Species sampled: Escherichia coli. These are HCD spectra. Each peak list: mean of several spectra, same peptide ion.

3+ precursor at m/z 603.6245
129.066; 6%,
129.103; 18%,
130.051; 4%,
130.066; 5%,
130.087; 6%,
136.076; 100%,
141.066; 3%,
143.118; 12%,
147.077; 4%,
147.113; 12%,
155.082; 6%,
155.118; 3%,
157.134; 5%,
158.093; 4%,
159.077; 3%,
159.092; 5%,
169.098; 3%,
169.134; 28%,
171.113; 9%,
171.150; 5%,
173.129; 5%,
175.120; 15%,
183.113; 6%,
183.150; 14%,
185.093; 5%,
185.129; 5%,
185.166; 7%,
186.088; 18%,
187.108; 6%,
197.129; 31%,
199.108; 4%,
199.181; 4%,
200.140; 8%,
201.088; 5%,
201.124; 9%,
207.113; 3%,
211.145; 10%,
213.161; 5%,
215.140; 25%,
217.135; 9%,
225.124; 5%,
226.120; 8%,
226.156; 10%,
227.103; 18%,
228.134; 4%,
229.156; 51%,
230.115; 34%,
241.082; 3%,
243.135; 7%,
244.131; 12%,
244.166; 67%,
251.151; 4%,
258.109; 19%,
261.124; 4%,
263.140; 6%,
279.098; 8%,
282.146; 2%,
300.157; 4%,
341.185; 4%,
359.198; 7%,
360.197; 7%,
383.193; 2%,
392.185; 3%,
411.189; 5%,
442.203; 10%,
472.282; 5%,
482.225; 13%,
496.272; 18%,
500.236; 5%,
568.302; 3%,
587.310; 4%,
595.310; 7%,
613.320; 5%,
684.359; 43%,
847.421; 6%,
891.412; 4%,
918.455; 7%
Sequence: EIGEALYDAYPDIDPK 50%; EIGEALYDAYPDLDPK 50%
Peak annotations (best match): y1-H2O at 129.103 | y1-NH3 at 130.087 | imm. Y at 136.076 | int IG-CO at 143.118 | y1 at 147.113 | int AL-CO at 157.134 | int IG at 171.113 | int AL at 185.129 | int EA at 201.088 | a2 at 215.140 | b2-H2O at 225.124 | y2-H2O at 226.156 | b2 at 243.135 | y2 at 244.166 | int GEA at 258.109 | int YP at 261.124 | int YD at 279.098 | b3-H2O at 282.146 | b3 at 300.157 | y3-H2O at 341.185 | y3 at 359.198 | int LYD at 392.185 | b4-H2O at 411.189 | y4 at 472.282 | b5-H2O at 482.225 | b5 at 500.236 | y5 at 587.310 | b6-H2O at 595.310 | b6 at 613.320 | y6 at 684.359 | y7 at 847.421 | b8 at 891.412 | y8 at 918.455